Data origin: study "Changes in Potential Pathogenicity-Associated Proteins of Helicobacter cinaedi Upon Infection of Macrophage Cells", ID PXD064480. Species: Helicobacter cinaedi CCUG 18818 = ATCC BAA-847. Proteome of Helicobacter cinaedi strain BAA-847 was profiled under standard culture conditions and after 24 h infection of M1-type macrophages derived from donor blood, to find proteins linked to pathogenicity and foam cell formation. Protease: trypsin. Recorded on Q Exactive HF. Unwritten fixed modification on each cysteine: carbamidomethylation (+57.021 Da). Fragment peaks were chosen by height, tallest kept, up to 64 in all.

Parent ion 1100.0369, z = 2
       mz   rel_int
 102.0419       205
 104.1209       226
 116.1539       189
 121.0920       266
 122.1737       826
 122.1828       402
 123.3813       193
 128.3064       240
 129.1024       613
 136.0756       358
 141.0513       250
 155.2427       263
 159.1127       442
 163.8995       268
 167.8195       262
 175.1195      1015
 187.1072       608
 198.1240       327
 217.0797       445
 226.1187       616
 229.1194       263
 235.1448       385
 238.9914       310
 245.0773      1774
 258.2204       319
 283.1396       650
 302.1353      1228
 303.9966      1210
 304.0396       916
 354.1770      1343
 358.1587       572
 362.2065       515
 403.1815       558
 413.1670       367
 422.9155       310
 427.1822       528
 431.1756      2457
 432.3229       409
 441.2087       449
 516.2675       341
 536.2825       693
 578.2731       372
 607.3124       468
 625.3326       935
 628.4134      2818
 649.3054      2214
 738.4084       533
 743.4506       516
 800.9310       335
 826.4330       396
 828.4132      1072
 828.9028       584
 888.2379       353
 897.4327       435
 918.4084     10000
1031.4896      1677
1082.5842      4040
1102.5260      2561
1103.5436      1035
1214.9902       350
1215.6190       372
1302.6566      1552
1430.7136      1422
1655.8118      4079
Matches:
- SVDEIPQGASIAIPGDASNMAR (very high, 99%)
PTMs: none; Precursor mass error: -2.0 ppm; Protein: Lipoprotein (HCBAA847_2157, A0AAI8QI34); Protein positions: 127-148; Taxon: Helicobacter cinaedi; Observed mass: 2198.059 Da
Fragment ions: 918.41 y9, 1655.81 y17, 1102.53 y11, 431.18 b4, 649.31 y6, 245.08 int. DE, 1031.49 y10, 1302.66 y13, 1430.71 y15, 354.18 int. PQGA, 302.14 b3, 828.41 y17++, 175.12 y1, 283.14 int. PQG, 226.12 int. PQ, 187.11 b2, 358.16 int. DEI, 403.18 a4, 441.21 int. PQGAS, 159.11 a2, 897.43 b9, 1215.62 y12, 578.27 y5, 413.17 b4-H2O, 198.12 int. PQ-CO